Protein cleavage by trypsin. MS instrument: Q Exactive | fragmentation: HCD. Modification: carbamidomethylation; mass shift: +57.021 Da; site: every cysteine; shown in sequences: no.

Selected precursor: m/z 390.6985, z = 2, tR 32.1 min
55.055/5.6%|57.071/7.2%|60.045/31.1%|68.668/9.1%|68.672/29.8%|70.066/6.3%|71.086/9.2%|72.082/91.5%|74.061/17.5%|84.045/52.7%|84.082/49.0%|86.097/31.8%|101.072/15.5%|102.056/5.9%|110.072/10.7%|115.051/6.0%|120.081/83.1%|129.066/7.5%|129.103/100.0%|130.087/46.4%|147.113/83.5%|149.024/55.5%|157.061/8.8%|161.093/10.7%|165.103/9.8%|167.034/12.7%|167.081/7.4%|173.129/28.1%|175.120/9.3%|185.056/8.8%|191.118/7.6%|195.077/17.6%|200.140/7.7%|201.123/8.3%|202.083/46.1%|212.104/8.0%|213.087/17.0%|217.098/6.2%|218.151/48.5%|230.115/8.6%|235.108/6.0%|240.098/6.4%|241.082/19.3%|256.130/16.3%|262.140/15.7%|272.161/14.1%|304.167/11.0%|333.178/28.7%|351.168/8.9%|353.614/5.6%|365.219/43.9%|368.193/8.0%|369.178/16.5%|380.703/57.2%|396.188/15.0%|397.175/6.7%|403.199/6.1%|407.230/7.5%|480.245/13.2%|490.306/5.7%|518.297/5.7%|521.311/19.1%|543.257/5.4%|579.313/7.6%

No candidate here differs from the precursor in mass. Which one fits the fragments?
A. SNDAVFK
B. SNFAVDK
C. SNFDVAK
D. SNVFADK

D; SNVFADK. Matching the b and y ions to the spectrum gives 3 for A, 4 for B, 4 for C and 6 for D.

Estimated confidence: 0.95
Peak labels:
- 60.045: a(1)
- 72.082: imm V
- 84.082: imm K-NH3
- 120.081: imm F
- 129.103: y(1)-H2O
- 130.087: y(1)-NH3
- 147.113: y(1)
- 185.056: b(2)-NH3
- 202.083: b(2)
- 262.140: y(2)
- 333.178: y(3)
- 480.245: y(4)
- 579.313: y(5)